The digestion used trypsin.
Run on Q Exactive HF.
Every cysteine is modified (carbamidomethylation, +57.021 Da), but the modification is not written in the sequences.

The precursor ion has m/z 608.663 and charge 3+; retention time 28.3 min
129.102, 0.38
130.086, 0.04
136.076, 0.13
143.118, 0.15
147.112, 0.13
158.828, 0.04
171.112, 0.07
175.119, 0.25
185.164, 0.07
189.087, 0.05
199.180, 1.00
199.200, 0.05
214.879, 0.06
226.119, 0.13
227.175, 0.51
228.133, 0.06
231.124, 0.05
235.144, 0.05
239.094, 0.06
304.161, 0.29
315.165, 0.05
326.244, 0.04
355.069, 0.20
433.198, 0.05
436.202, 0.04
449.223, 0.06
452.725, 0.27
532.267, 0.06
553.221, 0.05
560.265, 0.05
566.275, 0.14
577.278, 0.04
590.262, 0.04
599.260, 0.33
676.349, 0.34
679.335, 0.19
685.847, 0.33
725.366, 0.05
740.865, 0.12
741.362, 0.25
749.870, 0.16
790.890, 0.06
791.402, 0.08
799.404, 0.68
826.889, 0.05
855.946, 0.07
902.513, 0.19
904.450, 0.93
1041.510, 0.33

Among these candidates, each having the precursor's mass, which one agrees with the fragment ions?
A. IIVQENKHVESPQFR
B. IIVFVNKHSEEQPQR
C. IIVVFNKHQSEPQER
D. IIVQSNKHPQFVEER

D
Matched b and y ions by option: 7 for A, 7 for B, 7 for C and 14 for D.

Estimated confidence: 0.99
Ion assignments: 175.12 = y1; 199.18 = a2; 226.12 = int(PQ); 227.18 = b2; 228.13 = int(VQ); 304.16 = y2; 315.17 = int(VQS); 326.24 = b3; 433.20 = y3; 452.73 = y7++; 532.27 = y4; 679.34 = y5; 685.85 = y11++; 740.87 = y12-H2O++; 741.36 = y12-NH3++; 749.87 = y12++; 790.89 = y13-NH3++; 799.40 = y13++; 855.95 = y14++; 902.51 = b8-H2O; 904.45 = y7; 1041.51 = y8